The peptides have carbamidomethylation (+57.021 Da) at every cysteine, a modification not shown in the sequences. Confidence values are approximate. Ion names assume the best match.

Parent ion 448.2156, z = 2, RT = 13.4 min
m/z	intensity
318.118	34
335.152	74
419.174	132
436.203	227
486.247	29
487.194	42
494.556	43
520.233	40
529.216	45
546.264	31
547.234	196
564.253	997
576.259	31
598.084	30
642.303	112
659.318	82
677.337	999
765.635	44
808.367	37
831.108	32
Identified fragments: 318.118 (y2-NH3+), 335.152 (y2+), 419.174 (y3-NH3+), 436.203 (y3+), 547.234 (y4-NH3+), 564.253 (y4+), 659.318 (y5-H2O+), 677.337 (y5+), 808.367 (y6+)
Sequence: SMIQTCR
Probability: 99%
Chemical formula: C34H62N12O12S2 | Calculated mass: 894.4052 Da | Explained intensity: 85% | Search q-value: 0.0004

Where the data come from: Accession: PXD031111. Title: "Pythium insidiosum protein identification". Sample source (organism): Pythium sp. PV So7. Sample conditions: strain: Pi-S; material: cell-free culture filtrate; medium: Sabouraud dextrose broth; time: 7 days; treatment: 37 °C (body temperature). Protease for the digest: trypsin. MS instrument: Bruker Daltonics micrOTOF series.